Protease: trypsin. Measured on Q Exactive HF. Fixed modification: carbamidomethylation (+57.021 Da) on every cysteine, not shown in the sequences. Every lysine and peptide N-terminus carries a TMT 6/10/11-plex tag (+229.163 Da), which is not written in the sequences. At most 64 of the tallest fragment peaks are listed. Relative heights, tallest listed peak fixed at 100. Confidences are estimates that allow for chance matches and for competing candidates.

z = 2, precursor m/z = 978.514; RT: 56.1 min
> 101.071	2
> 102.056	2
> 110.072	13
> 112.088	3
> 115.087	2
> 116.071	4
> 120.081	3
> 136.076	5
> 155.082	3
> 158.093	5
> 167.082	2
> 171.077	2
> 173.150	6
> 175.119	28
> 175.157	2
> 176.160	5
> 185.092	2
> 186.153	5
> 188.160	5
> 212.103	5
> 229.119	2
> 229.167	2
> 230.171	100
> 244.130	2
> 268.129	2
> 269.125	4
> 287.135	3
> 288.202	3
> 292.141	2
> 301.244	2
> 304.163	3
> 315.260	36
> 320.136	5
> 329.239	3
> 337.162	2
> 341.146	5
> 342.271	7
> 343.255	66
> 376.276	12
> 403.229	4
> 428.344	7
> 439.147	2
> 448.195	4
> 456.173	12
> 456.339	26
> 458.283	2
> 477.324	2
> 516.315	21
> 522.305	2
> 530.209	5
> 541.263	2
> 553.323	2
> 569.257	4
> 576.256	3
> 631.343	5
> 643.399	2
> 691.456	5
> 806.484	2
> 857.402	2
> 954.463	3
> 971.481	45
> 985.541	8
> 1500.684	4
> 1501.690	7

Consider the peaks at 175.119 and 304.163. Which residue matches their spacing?
Observed 129.044, residue mass 129.043, matched to glutamate (E).

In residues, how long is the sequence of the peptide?
Residues: 15.

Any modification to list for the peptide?
None.

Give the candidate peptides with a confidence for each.
IIPSTEDPNEDIVER
P(correct): 99%
Runners-up: none

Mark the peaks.
immonium E 102.056; immonium R-NH3 112.088; y1-NH3 158.093; internal PS-H2O 167.082; y1 175.119; internal PS 185.092; internal PN 212.103; internal DI 229.119; cleaved tag 230.171; y2-NH3 287.135; y2 304.163; a1 315.260; internal PNE 341.146; b1 343.255; y3 403.229; a2 428.344; internal EDPN 456.173; b2 456.339; y4 516.315; internal PSTED 530.209; internal PNEDI 569.257; y5 631.343; y7-NH3 857.402; y8-NH3 954.463; y8 971.481; b7 985.541; y13 1500.684; y13 iso1 1501.690